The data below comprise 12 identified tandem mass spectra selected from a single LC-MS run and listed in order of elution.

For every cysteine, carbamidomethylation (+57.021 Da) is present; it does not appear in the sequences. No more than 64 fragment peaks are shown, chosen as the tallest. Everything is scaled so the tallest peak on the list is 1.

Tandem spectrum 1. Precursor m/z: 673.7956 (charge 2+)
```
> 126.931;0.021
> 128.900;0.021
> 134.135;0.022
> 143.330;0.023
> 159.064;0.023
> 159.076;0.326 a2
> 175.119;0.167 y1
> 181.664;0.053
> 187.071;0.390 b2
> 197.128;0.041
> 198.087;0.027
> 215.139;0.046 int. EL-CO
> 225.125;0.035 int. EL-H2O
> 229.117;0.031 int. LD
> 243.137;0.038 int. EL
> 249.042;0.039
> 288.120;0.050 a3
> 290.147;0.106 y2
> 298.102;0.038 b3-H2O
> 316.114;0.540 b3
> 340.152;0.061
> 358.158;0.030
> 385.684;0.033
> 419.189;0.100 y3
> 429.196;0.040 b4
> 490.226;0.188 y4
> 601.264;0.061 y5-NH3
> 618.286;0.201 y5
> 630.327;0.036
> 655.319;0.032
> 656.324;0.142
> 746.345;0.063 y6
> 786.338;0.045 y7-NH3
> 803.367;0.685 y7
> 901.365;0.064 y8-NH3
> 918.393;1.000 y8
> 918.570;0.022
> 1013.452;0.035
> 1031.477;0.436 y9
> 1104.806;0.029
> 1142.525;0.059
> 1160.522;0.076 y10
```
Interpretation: DAELDGQQAEDR
P(correct): 0.99

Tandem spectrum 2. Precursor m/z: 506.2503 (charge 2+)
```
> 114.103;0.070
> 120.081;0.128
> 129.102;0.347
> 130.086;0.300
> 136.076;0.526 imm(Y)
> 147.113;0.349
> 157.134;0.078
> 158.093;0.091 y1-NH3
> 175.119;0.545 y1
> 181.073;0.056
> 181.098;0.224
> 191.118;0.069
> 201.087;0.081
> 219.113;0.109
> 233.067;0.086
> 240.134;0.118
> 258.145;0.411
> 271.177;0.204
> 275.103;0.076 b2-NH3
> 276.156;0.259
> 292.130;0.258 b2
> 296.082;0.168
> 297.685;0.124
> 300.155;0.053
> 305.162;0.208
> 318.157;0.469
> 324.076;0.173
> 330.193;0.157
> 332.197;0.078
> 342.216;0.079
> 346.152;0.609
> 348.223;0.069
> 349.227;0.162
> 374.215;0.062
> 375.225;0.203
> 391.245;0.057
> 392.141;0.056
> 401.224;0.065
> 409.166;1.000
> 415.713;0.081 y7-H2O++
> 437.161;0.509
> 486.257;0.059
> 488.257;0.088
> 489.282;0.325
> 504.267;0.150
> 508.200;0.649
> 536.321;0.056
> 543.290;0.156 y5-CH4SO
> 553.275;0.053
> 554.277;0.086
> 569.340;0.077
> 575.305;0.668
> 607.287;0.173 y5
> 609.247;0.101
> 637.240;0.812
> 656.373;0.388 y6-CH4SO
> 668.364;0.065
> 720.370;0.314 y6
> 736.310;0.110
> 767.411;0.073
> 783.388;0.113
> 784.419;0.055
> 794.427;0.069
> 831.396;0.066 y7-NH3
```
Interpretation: YQIVM[+15.9949]GER
P(correct): 0.90

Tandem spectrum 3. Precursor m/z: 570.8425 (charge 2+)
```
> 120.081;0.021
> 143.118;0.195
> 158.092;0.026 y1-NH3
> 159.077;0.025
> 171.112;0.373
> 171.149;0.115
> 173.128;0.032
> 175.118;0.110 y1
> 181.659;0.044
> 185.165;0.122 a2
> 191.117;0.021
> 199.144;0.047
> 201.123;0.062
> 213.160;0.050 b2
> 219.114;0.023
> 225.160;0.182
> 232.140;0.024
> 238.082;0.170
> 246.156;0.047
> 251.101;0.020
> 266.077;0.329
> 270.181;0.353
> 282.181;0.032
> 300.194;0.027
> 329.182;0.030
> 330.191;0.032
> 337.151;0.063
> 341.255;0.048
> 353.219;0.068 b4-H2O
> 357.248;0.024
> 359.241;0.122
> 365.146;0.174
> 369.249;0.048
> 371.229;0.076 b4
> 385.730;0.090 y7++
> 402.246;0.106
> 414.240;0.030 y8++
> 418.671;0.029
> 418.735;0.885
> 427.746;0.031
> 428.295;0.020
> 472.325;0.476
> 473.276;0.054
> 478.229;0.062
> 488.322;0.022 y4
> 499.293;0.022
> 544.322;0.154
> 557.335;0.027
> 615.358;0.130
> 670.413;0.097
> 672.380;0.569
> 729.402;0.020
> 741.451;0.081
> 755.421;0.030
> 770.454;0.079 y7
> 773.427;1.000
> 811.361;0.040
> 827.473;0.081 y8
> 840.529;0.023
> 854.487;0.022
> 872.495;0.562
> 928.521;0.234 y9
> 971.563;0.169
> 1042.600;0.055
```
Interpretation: IVTGPGQVLTR
P(correct): 0.90
Probably mixed in: VAVVTGAAAGLGR (2+), giving 171.112 -> b2 | 232.140 -> y2 | 270.181 -> b3 | 369.249 -> b4 | 402.246 -> y4 | 544.322 -> y6 | 615.358 -> y7 | 672.380 -> y8 | 773.427 -> y9 | 872.495 -> y10 | 971.563 -> y11 | 1042.600 -> y12

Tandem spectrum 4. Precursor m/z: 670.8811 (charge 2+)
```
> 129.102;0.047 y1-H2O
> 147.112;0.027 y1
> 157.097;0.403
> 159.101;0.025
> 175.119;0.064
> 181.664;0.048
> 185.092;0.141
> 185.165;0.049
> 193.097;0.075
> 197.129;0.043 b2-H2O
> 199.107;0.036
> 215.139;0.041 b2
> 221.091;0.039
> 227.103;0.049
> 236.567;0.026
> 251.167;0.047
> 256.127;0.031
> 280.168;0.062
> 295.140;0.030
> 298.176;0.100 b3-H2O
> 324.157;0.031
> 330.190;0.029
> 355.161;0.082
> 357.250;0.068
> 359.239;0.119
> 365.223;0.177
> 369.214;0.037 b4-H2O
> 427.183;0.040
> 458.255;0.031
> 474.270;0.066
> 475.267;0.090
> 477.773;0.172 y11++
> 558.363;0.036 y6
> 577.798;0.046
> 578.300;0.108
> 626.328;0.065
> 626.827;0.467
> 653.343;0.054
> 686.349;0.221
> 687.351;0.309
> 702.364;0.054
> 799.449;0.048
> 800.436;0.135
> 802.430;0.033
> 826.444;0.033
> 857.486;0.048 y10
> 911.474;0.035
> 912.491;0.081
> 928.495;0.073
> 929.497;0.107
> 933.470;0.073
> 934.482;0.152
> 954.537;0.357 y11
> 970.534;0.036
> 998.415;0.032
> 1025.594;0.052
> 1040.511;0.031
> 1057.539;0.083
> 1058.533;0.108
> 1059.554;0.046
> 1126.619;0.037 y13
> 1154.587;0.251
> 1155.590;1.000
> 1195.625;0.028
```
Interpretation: LTTAPGNGAALGGLK
P(correct): 0.90

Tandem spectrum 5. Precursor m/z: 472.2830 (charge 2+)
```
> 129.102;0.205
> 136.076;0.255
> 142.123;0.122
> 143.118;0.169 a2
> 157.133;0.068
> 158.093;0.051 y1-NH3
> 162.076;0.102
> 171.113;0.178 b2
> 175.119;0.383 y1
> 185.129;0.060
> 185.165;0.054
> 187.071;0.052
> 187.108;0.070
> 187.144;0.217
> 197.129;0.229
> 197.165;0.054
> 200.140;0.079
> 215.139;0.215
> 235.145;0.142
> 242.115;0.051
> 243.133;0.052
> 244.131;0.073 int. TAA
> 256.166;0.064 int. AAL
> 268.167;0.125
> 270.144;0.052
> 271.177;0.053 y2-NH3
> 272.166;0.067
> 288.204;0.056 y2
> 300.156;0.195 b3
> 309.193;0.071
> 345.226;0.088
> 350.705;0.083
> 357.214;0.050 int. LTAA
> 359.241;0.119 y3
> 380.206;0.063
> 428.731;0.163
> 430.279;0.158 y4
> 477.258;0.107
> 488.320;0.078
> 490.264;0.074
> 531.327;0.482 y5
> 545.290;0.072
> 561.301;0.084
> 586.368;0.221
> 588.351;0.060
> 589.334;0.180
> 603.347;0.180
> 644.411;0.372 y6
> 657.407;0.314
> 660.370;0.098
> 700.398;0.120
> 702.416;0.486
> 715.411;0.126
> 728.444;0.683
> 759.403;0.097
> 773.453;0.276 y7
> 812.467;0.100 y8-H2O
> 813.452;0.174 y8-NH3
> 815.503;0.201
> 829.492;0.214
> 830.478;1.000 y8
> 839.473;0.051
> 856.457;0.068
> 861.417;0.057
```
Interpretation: IGELTAALR
P(correct): 0.99

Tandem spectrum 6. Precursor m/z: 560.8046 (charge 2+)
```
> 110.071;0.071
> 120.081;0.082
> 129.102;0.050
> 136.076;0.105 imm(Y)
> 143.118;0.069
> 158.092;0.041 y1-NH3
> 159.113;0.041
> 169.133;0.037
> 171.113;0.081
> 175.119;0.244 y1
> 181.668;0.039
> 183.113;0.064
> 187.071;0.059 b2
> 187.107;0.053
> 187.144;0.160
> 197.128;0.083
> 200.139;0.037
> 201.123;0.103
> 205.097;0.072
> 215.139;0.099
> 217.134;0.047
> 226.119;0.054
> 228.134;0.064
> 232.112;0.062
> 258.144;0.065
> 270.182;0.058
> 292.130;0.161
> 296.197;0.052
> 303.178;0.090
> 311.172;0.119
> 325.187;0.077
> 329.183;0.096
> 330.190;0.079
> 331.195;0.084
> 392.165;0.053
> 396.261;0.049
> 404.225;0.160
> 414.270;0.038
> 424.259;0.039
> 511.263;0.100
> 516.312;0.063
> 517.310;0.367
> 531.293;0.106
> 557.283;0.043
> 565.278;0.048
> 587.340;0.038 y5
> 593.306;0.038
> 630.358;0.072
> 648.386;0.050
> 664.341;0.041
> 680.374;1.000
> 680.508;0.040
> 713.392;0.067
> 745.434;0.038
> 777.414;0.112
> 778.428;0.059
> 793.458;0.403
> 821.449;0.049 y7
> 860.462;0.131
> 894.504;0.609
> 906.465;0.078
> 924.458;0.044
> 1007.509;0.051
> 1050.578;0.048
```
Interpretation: EGLYAVVVDR
P(correct): 0.90
Probably mixed in: AGVTLYLTGAR (2+), giving 228.134 -> b3 | 303.178 -> y3 | 329.183 -> b4 | 404.225 -> y4 | 517.310 -> y5 | 680.374 -> y6 | 793.458 -> y7 | 894.504 -> y8

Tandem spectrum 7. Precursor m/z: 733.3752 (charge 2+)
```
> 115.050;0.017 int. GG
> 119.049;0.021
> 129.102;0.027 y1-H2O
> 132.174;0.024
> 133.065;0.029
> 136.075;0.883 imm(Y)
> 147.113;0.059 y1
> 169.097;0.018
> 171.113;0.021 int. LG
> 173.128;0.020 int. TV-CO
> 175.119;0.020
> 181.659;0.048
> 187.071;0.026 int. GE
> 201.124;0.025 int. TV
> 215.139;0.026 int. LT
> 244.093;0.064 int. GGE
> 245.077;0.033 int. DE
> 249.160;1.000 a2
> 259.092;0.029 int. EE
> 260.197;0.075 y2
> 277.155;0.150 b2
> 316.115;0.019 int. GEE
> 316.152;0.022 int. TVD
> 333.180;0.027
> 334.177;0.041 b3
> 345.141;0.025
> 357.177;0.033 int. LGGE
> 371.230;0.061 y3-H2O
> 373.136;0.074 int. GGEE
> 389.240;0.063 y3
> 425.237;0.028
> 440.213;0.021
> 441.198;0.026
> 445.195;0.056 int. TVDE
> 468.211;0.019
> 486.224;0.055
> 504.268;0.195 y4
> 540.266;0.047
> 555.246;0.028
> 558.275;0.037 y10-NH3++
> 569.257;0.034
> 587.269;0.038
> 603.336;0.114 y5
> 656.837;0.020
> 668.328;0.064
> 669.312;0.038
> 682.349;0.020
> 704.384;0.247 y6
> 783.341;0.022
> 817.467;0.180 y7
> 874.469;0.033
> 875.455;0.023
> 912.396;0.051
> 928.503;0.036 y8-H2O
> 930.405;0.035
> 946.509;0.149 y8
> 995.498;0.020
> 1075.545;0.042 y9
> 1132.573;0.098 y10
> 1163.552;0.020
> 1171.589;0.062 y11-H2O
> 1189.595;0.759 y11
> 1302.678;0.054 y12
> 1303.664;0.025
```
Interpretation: YLGGEELTVDEIK
P(correct): 0.99

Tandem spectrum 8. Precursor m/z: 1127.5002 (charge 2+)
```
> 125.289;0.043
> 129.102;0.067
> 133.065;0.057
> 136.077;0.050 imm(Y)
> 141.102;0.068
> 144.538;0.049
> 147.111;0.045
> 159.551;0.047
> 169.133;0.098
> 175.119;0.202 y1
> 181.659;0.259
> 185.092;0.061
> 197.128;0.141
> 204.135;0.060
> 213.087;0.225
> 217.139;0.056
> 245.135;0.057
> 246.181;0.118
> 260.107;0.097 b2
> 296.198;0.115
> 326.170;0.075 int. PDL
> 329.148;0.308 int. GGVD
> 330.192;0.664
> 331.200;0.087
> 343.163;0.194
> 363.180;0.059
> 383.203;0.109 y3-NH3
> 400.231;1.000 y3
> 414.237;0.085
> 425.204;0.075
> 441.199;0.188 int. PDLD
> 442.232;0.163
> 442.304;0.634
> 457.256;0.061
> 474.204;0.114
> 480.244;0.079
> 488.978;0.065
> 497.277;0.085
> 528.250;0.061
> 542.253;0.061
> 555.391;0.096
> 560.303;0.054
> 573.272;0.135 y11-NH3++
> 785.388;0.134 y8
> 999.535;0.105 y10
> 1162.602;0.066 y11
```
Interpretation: VCPDLDTCMYTLGGGVDPQR
P(correct): 0.90

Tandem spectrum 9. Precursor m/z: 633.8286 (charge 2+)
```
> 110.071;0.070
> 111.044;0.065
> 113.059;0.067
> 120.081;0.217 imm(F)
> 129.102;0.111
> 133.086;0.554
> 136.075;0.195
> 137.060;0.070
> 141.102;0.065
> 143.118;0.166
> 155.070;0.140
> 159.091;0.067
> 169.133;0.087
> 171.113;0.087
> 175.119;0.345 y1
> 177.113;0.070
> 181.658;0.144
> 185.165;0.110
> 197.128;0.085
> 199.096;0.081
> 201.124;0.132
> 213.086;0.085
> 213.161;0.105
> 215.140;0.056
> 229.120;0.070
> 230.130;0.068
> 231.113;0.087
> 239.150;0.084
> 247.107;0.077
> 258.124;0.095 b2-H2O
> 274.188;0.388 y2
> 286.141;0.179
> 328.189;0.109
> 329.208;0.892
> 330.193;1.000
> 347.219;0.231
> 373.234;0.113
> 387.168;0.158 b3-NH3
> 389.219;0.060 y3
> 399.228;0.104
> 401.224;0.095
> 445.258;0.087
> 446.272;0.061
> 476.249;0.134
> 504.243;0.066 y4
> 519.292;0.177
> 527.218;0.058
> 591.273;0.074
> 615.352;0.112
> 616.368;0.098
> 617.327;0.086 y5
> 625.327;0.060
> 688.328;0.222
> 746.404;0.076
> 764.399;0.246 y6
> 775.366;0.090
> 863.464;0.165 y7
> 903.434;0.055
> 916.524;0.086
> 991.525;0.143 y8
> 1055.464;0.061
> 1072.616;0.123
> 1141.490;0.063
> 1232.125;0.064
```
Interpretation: QFQVFLDDVR
P(correct): 0.99
Probably mixed in: AVDLVLVAVNQSPDVSDR (3+), giving 171.113 -> b2 | 286.141 -> b3 | 399.228 -> b4 | 476.249 -> y4 | 591.273 -> y5 | 688.328 -> y6

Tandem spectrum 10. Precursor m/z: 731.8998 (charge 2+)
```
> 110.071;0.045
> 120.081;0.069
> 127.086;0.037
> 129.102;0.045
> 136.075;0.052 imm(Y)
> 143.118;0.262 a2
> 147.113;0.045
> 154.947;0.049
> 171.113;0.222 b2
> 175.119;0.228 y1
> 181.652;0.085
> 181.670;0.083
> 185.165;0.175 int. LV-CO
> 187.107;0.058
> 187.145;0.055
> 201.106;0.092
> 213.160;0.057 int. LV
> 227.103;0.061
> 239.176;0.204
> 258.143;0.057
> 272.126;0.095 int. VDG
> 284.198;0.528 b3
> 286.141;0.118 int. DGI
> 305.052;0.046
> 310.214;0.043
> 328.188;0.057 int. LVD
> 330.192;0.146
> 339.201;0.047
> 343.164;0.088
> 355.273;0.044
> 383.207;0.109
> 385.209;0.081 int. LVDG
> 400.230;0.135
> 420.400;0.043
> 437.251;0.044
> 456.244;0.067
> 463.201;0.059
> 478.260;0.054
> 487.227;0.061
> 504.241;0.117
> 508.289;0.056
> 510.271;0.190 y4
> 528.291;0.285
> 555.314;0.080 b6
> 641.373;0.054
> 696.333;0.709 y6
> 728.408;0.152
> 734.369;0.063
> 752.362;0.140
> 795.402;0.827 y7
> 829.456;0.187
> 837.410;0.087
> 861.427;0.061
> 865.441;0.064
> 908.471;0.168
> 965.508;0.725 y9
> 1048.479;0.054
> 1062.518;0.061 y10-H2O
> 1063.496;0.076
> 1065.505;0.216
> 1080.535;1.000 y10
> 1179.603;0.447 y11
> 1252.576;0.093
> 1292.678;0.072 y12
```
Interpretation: GLLVDGIVGEATYR
P(correct): 0.99
Probably mixed in: HSVLAEDLSQDGLTSLGAPGAR (3+), giving 400.230 -> y4 | 437.251 -> b4 | 508.289 -> b5 | 528.291 -> y6 | 641.373 -> y7 | 728.408 -> y8 | 752.362 -> b7 | 829.456 -> y9 | 865.441 -> b8 | 1252.576 -> b12

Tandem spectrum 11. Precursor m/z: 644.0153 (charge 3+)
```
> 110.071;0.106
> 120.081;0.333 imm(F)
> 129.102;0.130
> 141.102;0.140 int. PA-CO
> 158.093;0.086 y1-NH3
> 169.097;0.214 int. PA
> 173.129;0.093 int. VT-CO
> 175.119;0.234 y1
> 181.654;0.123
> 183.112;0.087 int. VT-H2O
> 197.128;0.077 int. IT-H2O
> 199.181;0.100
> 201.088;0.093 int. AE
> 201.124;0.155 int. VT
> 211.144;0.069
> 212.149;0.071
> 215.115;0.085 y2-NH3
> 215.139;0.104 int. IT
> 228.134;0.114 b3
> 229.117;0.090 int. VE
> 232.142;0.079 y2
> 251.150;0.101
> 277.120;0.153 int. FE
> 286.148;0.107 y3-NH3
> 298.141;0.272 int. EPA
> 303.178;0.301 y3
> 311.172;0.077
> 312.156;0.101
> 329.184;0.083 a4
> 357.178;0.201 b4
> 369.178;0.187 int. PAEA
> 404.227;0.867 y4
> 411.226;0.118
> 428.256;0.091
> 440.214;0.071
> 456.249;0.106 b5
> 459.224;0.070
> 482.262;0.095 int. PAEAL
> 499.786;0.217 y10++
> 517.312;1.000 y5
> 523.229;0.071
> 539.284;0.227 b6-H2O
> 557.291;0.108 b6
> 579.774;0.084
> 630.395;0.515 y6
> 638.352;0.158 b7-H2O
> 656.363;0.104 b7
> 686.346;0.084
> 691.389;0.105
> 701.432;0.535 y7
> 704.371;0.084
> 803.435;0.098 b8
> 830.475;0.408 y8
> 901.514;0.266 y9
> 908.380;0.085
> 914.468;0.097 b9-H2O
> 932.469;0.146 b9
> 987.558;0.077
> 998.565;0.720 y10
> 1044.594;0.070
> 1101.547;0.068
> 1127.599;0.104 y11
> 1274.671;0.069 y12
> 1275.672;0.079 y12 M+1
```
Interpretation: AGVEVTVFEPAEALITAGR
P(correct): 0.99

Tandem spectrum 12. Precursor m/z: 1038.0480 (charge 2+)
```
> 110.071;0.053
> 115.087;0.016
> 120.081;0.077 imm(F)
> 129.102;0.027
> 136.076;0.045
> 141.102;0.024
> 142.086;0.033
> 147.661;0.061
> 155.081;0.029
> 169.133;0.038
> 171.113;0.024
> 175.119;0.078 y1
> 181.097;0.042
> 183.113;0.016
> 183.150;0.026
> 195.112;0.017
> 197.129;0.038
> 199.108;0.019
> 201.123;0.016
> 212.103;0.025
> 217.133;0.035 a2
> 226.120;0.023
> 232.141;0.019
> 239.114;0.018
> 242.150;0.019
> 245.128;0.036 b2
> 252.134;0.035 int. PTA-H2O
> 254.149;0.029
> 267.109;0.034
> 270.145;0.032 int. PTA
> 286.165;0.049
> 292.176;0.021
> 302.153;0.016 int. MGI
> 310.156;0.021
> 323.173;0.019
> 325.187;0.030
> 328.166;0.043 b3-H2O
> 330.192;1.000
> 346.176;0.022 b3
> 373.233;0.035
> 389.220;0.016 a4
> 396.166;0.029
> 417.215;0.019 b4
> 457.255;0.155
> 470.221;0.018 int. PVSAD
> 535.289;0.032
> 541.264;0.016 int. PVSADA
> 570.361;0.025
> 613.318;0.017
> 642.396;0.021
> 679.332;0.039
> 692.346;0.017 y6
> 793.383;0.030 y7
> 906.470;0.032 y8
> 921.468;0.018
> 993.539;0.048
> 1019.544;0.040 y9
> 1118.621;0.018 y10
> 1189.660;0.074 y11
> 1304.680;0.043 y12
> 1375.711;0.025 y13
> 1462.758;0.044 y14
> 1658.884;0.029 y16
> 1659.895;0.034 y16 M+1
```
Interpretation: FPTAPVSADAVLLTSMGIER
P(correct): 0.99

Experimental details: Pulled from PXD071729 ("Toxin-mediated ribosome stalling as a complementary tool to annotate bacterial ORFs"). The material is from Mycobacterium tuberculosis H37Rv. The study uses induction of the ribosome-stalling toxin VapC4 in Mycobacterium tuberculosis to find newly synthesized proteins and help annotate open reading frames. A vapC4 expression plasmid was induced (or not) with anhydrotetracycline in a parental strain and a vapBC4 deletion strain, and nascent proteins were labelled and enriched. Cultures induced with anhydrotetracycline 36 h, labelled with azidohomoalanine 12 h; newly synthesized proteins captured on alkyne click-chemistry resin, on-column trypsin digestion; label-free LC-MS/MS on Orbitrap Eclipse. Proteolytic enzyme: trypsin. The data come from Orbitrap Eclipse.